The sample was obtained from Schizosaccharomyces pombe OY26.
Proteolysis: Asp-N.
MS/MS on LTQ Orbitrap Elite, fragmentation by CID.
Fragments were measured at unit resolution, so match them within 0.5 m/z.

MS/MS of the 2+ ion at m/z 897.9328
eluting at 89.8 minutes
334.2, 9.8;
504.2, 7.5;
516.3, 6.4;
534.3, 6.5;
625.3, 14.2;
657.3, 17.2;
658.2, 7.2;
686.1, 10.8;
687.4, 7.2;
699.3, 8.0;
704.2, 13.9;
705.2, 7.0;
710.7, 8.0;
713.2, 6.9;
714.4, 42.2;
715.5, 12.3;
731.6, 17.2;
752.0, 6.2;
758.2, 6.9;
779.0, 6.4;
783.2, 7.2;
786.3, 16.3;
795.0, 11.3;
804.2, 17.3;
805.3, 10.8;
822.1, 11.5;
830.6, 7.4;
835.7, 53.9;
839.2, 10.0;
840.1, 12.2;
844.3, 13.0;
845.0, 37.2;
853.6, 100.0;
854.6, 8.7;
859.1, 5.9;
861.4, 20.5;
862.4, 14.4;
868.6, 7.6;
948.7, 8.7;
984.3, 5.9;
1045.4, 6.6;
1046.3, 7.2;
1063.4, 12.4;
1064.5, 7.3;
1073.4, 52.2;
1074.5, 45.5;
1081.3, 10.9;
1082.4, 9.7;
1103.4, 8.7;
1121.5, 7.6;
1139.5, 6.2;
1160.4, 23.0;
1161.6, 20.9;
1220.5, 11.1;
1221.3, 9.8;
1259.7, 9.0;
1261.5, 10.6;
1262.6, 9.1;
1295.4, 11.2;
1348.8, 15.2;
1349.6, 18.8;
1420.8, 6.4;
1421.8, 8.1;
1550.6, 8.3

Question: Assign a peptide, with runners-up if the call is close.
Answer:
1) DAFLSTSPDFGPGKEGVA (confidence 99%)

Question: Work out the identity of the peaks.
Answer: 334.2 b3; 516.3 b5-18; 534.3 b5; 657.3 y7; 658.2 y7 isotope; 704.2 b7-18; 705.2 b7-18 isotope; 714.4 y8; 715.5 y8 isotope; 731.6 y15^2+; 853.6 b17^2+; 861.4 y9; 862.4 y9 isotope; 1063.4 b10-18; 1064.5 b10-18 isotope; 1073.4 y11; 1081.3 b10; 1121.5 b11-17; 1160.4 y12; 1161.6 y12 isotope; 1261.5 y13; 1262.6 y13 isotope; 1348.8 y14; 1420.8 b14

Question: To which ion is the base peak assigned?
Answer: That's b17^2+ at m/z 853.6, in other words the first 17 residues (DAFLSTSPDFGPGKEGV), charge 2+.

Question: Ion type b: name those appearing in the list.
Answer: b3, b5, b10, b14 and b17.

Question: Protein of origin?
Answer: Lanosterol 14-alpha demethylase erg11 (erg11, Q09736), residues 152 to 169.

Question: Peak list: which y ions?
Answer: y7, y8, y9, y11, y12, y13, y14 and y15.